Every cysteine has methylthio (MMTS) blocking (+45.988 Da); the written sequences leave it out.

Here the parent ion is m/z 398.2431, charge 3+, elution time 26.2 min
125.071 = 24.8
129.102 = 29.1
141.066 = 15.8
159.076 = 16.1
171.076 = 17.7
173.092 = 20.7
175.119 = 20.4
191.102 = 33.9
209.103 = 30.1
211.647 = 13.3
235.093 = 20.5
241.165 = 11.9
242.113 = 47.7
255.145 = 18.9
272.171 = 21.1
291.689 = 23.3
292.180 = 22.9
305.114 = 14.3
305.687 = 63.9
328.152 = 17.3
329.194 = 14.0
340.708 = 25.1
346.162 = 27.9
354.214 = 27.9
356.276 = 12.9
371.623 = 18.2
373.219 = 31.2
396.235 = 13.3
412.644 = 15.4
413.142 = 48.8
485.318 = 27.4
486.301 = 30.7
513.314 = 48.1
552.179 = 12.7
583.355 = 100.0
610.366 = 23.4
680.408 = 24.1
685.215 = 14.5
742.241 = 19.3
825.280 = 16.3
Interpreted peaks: y1+ (175.119), y2+ (272.171), y3+ (373.219), y4+ (486.301), y5+ (583.355), y5++ (292.180), y6+ (680.408), y6++ (340.708), b4+ (513.314), b5+ (610.366), b5++ (305.687), b6++ (354.214), y2-NH3+ (255.145), a3+ (356.276), a4+ (485.318)
Best hit: RKVEPPITPR 99%
Elemental formula: C53H93N17O14 | Mass error: -1.1 ppm | Backbone bonds with an ion: 6 of 9 | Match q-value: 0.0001 | Observed mass: 1191.707 Da | Residues whose order the peaks leave open: R1-E4

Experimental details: Derived from Marchantia polymorpha. enzyme=trypsin. MS2 spectra: HCD, acquired on Orbitrap Exploris 480.